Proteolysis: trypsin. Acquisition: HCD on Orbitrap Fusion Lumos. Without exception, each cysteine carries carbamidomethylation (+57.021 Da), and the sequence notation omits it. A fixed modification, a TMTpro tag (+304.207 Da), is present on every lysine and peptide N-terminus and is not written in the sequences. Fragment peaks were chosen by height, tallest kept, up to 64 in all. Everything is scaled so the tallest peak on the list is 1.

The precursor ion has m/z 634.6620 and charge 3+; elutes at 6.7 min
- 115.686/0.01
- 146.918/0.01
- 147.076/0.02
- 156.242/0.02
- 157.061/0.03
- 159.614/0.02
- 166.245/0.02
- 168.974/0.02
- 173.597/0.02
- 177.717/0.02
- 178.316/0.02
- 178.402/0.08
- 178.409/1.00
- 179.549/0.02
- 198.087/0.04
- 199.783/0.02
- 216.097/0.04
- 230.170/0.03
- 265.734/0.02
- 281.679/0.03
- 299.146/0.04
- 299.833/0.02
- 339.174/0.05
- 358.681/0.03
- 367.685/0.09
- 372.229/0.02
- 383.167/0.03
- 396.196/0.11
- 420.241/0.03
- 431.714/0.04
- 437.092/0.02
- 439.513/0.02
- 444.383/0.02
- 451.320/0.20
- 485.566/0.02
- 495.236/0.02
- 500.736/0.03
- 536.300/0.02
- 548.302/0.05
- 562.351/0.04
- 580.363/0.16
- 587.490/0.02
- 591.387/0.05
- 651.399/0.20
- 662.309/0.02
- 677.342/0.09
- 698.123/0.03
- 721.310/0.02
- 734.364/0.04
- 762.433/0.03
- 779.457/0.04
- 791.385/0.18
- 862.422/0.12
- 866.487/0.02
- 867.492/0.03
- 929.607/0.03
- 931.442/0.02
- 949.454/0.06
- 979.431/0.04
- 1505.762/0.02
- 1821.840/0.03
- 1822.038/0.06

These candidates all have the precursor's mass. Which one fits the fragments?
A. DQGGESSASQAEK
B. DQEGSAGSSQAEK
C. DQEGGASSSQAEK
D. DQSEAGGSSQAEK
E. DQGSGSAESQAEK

Chosen: C (DQEGGASSSQAEK).

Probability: 99%
Labelled peaks: 451.320 = y1; 580.363 = y2; 651.399 = y3; 779.457 = y4; 866.487 = y5; 420.241 = b1; 548.302 = b2; 677.342 = b3; 734.364 = b4; 791.385 = b5; 862.422 = b6; 949.454 = b7; 562.351 = y2-18; 281.679 = y2-18^2+; 762.433 = y4-17; 931.442 = b7-18; 198.087 = internal-GAS-18; 216.097 = internal-GAS